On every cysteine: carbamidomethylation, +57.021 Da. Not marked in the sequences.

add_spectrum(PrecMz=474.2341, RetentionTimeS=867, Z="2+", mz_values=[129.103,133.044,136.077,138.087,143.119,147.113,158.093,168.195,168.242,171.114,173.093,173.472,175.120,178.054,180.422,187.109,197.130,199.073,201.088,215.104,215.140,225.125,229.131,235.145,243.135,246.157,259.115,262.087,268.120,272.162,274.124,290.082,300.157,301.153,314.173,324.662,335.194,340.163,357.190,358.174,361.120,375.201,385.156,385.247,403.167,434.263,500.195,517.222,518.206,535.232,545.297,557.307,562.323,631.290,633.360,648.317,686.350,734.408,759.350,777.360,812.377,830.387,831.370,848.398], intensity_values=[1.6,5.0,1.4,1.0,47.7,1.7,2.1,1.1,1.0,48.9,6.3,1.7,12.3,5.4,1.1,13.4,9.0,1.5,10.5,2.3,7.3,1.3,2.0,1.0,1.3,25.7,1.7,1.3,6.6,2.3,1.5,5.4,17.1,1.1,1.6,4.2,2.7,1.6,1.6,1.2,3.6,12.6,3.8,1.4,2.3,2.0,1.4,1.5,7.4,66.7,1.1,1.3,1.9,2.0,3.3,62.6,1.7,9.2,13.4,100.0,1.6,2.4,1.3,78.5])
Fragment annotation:
| m/z | ion |
|---|---|
| 133.044 | C(cam) immonium |
| 143.119 | a2 |
| 158.093 | y1-NH3 |
| 171.114 | b2 |
| 173.093 | internal AE-CO |
| 175.120 | y1 |
| 201.088 | internal AE |
| 215.140 | internal EI-CO |
| 225.125 | internal EI-H2O |
| 229.131 | y2-NH3 |
| 243.135 | internal EI |
| 246.157 | y2 |
| 259.115 | y4-H2O++ |
| 262.087 | internal CE-CO |
| 268.120 | y4++ |
| 272.162 | a3 |
| 274.124 | internal IC |
| 290.082 | internal CE |
| 300.157 | b3 |
| 314.173 | internal AEI |
| 324.662 | y5++ |
| 357.190 | y3-H2O |
| 358.174 | y3-NH3 |
| 361.120 | internal CEA |
| 375.201 | y3 |
| 385.156 | internal EIC-H2O |
| 403.167 | internal EIC |
| 517.222 | y4-H2O |
| 518.206 | y4-NH3 |
| 535.232 | y4 |
| 631.290 | y5-NH3 |
| 648.317 | y5 |
| 759.350 | y6-H2O |
| 777.360 | y6 |
| 830.387 | y7-H2O |
| 831.370 | y7-NH3 |
| 848.398 | y7 |
Matches: {"VAEICEAR": 0.99}
Molecular formula: C38H66N12O14S | Calculated mass: 946.4542 Da | Matched intensity: 89% | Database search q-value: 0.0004 | Protein: DNA-directed RNA polymerase subunit beta' (rpoC, Q1Q127) | Residues: 1117-1124 | Measured neutral mass: 946.454 Da | Order taken from the database: none
Probable second peptide in the scan: DVTAQVSTK (2+, m/z 474.75): y1 147.113, b2 215.104, y3 335.194, y4 434.263, y5 562.323, y6 633.360, y7 734.408

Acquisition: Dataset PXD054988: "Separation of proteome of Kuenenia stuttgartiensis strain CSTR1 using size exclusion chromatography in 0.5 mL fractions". Taxon: Candidatus Kuenenia stuttgartensis. Digestion protease: trypsin. Instrument = Orbitrap Fusion; fragmentation = HCD.